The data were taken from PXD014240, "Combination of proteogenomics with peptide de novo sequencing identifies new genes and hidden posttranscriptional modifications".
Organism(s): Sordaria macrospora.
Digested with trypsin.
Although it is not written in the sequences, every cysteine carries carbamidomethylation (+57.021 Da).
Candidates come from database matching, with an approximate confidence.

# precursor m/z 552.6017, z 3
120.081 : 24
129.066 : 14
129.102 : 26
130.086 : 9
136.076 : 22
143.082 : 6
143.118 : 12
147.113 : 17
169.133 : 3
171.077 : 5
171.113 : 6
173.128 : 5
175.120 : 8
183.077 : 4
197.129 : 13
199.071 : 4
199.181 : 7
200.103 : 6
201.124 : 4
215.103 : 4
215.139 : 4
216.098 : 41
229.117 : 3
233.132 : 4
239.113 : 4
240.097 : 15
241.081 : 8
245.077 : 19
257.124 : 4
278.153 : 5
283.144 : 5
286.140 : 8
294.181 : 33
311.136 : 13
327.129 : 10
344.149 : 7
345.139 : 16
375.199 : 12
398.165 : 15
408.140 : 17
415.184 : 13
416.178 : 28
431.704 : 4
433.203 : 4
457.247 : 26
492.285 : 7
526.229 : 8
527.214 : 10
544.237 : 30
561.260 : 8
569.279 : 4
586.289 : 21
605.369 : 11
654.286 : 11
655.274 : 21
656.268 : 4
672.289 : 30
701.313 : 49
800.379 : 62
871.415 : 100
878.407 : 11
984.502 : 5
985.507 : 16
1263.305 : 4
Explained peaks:
- 147.113: y1 +K
- 294.181: y2 +F
- 457.247: y3 +Y
- 586.289: y4 +E
- 701.313: y5 +D
- 800.379: y6 +V
- 871.415: y7 +A
- 984.502: y8 +I
- 216.098: b2 +NT
- 345.139: b3 +E
- 416.178: b4 +A
- 544.237: b5 +Q
- 672.289: b6 +Q
- 129.102: y1-H2O
- 130.086: y1-NH3
- 199.071: b2-NH3
- 327.129: b3-H2O
- 398.165: b4-H2O
- 526.229: b5-H2O
- 527.214: b5-NH3
- 654.286: b6-H2O
- 655.274: b6-NH3
- 143.118: AV-CO internal
- 171.113: AV internal
- 200.103: AQ internal
- 215.103: VD internal
- 245.077: DE internal
- 257.124: QQ internal
- 283.144: YF-CO internal
- 286.140: AVD internal
- 311.136: YF internal
- 408.140: DEY internal
- 415.184: AVDE internal
- 120.081: imm. F
- 136.076: imm. Y
Rank 1: NTEAQQIAVDEYFK
Confidence: firm
Modifications: none
Chemical formula: C73H110N18O26
Bonds covered: 12 of 13
From protein: Sterol 24-C-methyltransferase (SMACR_01214, A0A8S8ZPV5)
Neutral mass: 1654.783 Da